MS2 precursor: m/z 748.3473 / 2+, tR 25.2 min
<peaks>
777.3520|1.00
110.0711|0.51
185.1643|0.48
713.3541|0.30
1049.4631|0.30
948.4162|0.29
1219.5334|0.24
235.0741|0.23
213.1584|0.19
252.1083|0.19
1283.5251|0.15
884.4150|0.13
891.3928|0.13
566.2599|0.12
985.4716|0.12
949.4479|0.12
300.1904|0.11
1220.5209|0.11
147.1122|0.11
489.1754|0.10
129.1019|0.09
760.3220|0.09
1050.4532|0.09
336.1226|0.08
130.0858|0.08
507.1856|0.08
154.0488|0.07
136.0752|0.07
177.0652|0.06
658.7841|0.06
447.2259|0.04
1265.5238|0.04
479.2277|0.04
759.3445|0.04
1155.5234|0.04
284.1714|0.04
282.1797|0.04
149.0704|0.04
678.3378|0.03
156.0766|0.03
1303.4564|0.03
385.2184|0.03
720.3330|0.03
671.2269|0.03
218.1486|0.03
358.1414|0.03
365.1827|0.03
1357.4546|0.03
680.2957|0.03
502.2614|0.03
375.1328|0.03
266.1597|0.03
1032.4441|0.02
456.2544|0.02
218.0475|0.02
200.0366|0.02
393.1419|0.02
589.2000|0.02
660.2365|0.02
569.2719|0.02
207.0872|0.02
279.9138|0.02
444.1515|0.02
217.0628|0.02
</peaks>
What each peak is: y1 +K at 147.1122, y2 +A at 218.1486, y3 +M(ox) at 365.1827, y4 +N at 479.2277, y5 +S at 566.2599, y6 +N at 680.2957, y7 +P at 777.3520, y8 +N at 891.3928, y9 +G at 948.4162, y10 +T at 1049.4631, y12 +SM(ox) at 1283.5251, b2 +VI at 213.1584, b3 +S at 300.1904, b4 +M(ox) at 447.2259, y1-H2O at 129.1019, y1-NH3 at 130.0858, y5-CH4SO at 502.2614, y7-CH4SO at 713.3541, y7-H2O at 759.3445, y7-NH3 at 760.3220, y9-CH4SO at 884.4150, y10-CH4SO at 985.4716, y10-NH3 at 1032.4441, y12-CH4SO at 1219.5334, y12-H2O at 1265.5238, b3-H2O at 282.1797, a2 at 185.1643, SM(ox)-H2O internal at 217.0628, SM(ox) internal at 235.0741, SM(ox)T internal at 336.1226, SM(ox)TG internal at 393.1419
Best match: VISM(ox)TGNPNSNM(ox)AK - 0.99
Elemental formula: C59H102N18O23S2; Error: -0.4 ppm; Matched intensity: 69%; Backbone bonds with an ion: 12 of 13; From protein: Arabinose 5-phosphate isomerase (VC_2523, Q9KP53); Protein positions: 124-137; Taxon: Vibrio cholerae

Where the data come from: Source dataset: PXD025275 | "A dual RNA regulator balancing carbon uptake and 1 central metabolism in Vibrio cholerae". Species: Vibrio cholerae O1 biovar El Tor str. N16961. Conditions of this sample: material: cell lysate immunoprecipitate; genotype: wild type with SPA-tagged vcdP over-expression plasmid; treatment: anti-FLAG pull-down; medium: LB; time: mid-log phase. The peptides come from proteins digested with trypsin. Precursors were fragmented using HCD; instrument: Q Exactive Plus.